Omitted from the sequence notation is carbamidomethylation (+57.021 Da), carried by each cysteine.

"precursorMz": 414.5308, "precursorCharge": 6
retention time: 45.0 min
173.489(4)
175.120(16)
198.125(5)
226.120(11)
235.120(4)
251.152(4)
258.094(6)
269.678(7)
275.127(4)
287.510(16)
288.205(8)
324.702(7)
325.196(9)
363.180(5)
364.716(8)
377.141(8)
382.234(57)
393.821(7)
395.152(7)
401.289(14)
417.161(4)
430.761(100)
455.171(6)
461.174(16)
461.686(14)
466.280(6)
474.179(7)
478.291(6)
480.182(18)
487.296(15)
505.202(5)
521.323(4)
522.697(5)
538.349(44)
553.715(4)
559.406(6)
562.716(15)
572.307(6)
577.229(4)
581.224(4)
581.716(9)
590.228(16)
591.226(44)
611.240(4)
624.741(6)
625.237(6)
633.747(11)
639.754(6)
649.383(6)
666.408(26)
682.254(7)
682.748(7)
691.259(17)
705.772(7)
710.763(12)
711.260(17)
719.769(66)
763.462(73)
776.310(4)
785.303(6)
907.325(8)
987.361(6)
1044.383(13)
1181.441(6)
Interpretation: CPHHERCSDSDGLAPPQHLIR (near certain, 99%)
Modified residues: only the fixed ones
Formula: C102H160N36O33S2
Calculated monoisotopic mass: 2481.1390 Da
Matched intensity: 76%
Cleavages seen: 14 of 20
Source protein: Cellular tumor antigen p53 (TP53, P04637)
Precursor neutral mass: 2481.141 Da
Order not fixed by the main ion series: C1-P2, H4-D9
Interpreted peaks: y1 = 175.120 | int PQ-CO = 198.125 | int PQ = 226.120 | int PH = 235.120 | int HL = 251.152 | b2 = 258.094 | y4(2+) = 269.678 | int HH = 275.127 | y7(3+) = 287.510 | y2 = 288.205 | y5-NH3(2+) = 325.196 | int PQH = 363.180 | b3-H2O = 377.141 | y6(2+) = 382.234 | b9(3+) = 393.821 | b3 = 395.152 | y3 = 401.289 | y7(2+) = 430.761 | b11(3+) = 461.174 | y8(2+) = 466.280 | b12(3+) = 480.182 | y4-NH3 = 521.323 | y4 = 538.349 | b9-H2O(2+) = 581.224 | b9-NH3(2+) = 581.716 | b9(2+) = 590.228 | b10-H2O(2+) = 624.741 | b10-NH3(2+) = 625.237 | b10(2+) = 633.747 | y5-NH3 = 649.383 | y5 = 666.408 | b11-H2O(2+) = 682.254 | b11-NH3(2+) = 682.748 | b11(2+) = 691.259 | b12-H2O(2+) = 710.763 | b12-NH3(2+) = 711.260 | b12(2+) = 719.769 | y6 = 763.462 | b13(2+) = 776.310

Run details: The biological source of the sample is Homo sapiens. Sample details: material: recombinant acetylated p53 with Sirt1; genotype: p53 wild type (tetrameric), acetylated by p300; treatment: Sirt1 deacetylation with NAD+; time: 0 min after Sirt1 addition; extract: ArgC digest. Peptides were fragmented with HCD.